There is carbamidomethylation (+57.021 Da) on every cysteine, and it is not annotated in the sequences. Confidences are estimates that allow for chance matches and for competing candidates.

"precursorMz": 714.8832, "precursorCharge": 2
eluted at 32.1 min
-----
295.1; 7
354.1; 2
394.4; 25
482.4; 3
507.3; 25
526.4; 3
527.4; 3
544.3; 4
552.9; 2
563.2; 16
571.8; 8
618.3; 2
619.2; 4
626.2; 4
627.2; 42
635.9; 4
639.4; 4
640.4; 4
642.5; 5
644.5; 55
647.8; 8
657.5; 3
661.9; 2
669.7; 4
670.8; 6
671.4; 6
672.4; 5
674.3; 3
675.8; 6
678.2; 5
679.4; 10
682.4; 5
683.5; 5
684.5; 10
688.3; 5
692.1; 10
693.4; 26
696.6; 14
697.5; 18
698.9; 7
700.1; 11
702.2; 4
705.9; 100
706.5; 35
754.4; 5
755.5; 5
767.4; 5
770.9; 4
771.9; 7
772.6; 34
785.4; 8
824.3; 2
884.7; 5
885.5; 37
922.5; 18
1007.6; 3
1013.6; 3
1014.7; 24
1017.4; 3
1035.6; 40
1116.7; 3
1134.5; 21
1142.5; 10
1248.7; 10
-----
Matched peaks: 295.1 (y2 +NR[Label:13C(6)]) | 394.4 (y3 +V) | 507.3 (y4 +I) | 644.5 (y5 +H) | 772.6 (y6 +Q) | 885.5 (y7 +I) | 1014.7 (y8 +E) | 1142.5 (y9 +Q) | 571.8 (y9++) | 635.9 (y10++ +Q) | 679.4 (y11++ +S) | 544.3 (b5) | 785.4 (b7 +IQ) | 922.5 (b8 +H) | 1035.6 (b9 +I) | 1134.5 (b10 +V) | 1248.7 (b11 +N) | 755.5 (y6-NH3) | 526.4 (b5-H2O) | 639.4 (b6-H2O) | 767.4 (b7-H2O) | 1116.7 (b10-H2O) | 1007.6 (a9) | 705.9 (precursor-H2O++)
Peptide: ASQQEIQHIVNR[Label:13C(6)], probability 99%
PTMs: a heavy SILAC label on R12; Formula: C53[13C]6H99N21O20; Share of listed intensity explained: 59%; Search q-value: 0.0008; Stretches of unproven order: none

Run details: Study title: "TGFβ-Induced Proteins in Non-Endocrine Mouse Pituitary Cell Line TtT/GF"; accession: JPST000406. Sample: Mus musculus. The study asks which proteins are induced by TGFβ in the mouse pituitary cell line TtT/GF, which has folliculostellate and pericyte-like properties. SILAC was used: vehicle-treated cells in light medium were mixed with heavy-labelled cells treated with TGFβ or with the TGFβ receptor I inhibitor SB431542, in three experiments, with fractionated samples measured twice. Conditions of this sample: strain: TtT/GF; material: cultured cells; silac mix: vehicle (light) and TGFβ (heavy); fraction: fraction 16. The digesting enzyme was trypsin. Source instrument: LTQ Orbitrap. Fragment m/z values are accurate only to about 0.5.